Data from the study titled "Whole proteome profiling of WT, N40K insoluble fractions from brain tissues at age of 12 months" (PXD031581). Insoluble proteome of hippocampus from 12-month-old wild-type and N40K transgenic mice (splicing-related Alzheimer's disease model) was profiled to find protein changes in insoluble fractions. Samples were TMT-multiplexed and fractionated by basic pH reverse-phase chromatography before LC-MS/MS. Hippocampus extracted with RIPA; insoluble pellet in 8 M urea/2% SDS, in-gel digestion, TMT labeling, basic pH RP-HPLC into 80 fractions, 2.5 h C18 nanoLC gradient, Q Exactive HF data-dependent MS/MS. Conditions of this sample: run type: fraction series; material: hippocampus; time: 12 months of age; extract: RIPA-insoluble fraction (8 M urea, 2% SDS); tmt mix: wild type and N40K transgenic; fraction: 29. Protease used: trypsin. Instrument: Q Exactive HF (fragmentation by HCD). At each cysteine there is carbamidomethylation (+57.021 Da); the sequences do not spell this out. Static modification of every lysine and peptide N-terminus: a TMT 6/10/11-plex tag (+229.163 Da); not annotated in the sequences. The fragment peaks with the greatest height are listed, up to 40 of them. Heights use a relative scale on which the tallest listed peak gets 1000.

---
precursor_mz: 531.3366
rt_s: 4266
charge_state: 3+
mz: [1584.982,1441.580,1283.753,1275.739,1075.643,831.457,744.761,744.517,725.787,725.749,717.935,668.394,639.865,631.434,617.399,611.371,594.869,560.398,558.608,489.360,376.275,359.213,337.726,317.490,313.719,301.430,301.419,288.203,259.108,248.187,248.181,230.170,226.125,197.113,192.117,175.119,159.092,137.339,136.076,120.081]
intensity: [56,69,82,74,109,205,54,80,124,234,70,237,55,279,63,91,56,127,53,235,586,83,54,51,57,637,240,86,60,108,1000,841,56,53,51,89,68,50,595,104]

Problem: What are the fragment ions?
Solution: 376.275: y1 +K; 489.360: y2 +I; 560.398: y3 +A; 631.434: y4 +A; 744.517: y5 +L; 617.399: y9 2+; 359.213: b1 +E; 611.371: b3-NH3; 668.394: b4-NH3; 831.457: b5-NH3; 136.076: imm Y; 230.170: tag ion

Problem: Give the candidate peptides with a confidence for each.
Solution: {"ELRGYLAAIK": "99%"}

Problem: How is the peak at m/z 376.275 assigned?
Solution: The ion y1 gives the peak at m/z 376.275; it corresponds to the last residue (K), charge 1+.

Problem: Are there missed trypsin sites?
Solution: 1; cleavage was missed after R3.

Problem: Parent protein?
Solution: Amphiphysin (Amph, Q7TQF7), residues 59 to 68 (not unique: other genes encoding it, 1).